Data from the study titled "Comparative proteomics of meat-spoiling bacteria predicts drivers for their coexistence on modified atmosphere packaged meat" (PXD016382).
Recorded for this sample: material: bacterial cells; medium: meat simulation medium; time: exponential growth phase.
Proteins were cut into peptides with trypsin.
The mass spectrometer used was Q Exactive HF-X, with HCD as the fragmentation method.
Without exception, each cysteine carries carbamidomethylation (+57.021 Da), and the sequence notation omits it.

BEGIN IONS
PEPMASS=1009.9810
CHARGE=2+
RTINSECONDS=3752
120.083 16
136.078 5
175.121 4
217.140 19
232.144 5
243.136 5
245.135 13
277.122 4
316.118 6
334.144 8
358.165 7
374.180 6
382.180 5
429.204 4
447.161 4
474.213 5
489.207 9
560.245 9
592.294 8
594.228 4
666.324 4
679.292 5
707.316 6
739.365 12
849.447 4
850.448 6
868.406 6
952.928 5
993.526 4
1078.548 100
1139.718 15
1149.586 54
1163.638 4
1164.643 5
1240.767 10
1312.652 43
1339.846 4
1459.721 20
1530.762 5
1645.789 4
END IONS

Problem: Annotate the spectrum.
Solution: 1078.548 -> y10, 1149.586 -> y11, 1312.652 -> y12, 1459.721 -> y13, 217.140 -> a2, 120.083 -> immonium F, 245.135 -> b2, 739.365 -> y7, 489.207 -> b4, 560.245 -> b5, 334.144 -> int(DAF), 592.294 -> y6, 358.165 -> int(LED), 374.180 -> b3, 316.118 -> int(EDA), 707.316 -> b6, 868.406 -> y8, 382.180 -> int(AFY), 136.078 -> immonium Y, 243.136 -> int(LE), 1530.762 -> y14, 429.204 -> int(LEDA), 1645.789 -> y15, 175.121 -> y1, 277.122 -> int(EF)

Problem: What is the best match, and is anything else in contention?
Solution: MLEDAFYAPLEFGTAGMR, probability 0.99

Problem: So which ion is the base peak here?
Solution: Peak m/z 1078.548 -> y10: the last 10 residues (PLEFGTAGMR), charge 1+.